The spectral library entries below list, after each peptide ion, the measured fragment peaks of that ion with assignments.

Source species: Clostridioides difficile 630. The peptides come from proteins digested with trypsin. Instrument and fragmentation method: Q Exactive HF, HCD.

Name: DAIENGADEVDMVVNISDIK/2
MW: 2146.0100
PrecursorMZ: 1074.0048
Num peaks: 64
102.056 7 E immonium
119.283 10
120.081 11
129.102 28 y1-H2O
130.087 9 y1-NH3
143.117 10
147.113 24 y1
156.124 6
159.077 20 a2
171.112 7
185.130 6 internal AI
187.071 50 b2
199.144 13 internal VV
226.082 8
233.165 8
243.134 24 internal IE
260.197 49 y2
298.213 12
300.156 54 b3
301.117 7 internal ENG
305.986 31
341.216 6
344.144 7 internal DEV
346.143 7 internal VDM
357.174 7 internal IEN
358.136 7 internal NGAD
375.226 11 y3
376.185 9
377.188 9
429.199 7 b4
452.148 6
462.256 80 y4
469.171 12
470.154 12
487.178 10
555.241 7
575.339 23 y5
583.239 32 b6-NH3
598.213 8
600.259 10 b6
654.273 22 b7-NH3
672.354 7 y6-NH3
689.387 98 y6
786.345 6
788.456 98 y7
846.467 8
887.521 46 y8
898.344 8 b9-NH3
931.384 7
1015.457 7
1018.567 40 y9
1023.509 9
1133.589 100 y10
1177.585 9
1232.652 49 y11
1333.660 10
1343.691 9 y12-H2O
1361.698 22 y12
1476.715 45 y13
1486.737 6
1547.769 20 y14
1604.786 28 y15
1605.758 10
1718.821 11 y16
Match probability: 90%